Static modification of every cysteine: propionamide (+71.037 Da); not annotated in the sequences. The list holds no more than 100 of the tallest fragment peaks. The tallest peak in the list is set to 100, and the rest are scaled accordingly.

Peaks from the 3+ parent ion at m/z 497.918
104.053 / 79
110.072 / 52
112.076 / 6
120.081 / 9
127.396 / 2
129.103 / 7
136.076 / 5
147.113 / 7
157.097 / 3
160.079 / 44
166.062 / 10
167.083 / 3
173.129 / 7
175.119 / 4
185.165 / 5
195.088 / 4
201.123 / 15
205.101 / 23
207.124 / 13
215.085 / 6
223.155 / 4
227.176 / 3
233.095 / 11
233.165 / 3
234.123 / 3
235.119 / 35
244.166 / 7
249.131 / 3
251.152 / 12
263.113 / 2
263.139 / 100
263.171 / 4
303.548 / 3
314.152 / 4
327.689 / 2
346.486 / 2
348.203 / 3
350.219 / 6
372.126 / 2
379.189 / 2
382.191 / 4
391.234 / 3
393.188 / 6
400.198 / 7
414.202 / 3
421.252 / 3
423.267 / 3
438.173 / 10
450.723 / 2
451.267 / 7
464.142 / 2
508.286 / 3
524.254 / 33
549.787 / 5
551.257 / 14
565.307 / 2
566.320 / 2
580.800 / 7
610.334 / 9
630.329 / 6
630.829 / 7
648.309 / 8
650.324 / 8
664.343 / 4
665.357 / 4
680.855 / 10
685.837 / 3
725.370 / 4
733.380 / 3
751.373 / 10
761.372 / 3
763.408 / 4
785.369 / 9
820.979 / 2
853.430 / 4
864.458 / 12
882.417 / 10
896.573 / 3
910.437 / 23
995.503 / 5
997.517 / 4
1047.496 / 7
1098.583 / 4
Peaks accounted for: 263.14 y2 +PF; 400.20 y3 +H; 249.13 y4²⁺ +P; 610.33 y5 +I; 725.37 y6 +D; 853.43 y8 +GA; 910.44 y9 +G; 1047.50 y10 +H; 524.25 y10²⁺; 580.80 y11²⁺ +I; 630.33 y12²⁺ +V; 680.86 y13²⁺ +T; 233.10 b2 +MT; 882.42 b9; 995.50 b10 +I; 215.09 b2-H2O; 314.15 b3-H2O; 205.10 a2; 173.13 internal TV-CO; 195.09 internal HG; 201.12 internal TV; 207.12 internal PH-CO; 223.16 internal IH-CO; 235.12 internal PH; 251.15 internal IH; 348.20 internal IPH; 350.22 internal VIH; 451.27 internal TVIH; 104.05 immonium M; 110.07 immonium H; 120.08 immonium F; 630.83 y12²⁺+i
Sequence: MTVIHGGADIPHPF
Reliability: very strong
Modifications: none; Formula: C68H102N18O18S; Bond coverage: 11 of 13; Taxon: Bos taurus; Neutral mass: 1490.732 Da; Order not shown by the fragments: G7-A8, P13-F14

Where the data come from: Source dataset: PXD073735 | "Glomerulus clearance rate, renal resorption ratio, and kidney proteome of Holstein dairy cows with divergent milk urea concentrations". Species of origin: Bos taurus. Recorded for this sample: strain: German Holstein; material: kidney cortex and medulla; medium: total mixed ration, 15% crude protein. The sample was digested using trypsin. Instrument: Q Exactive HF.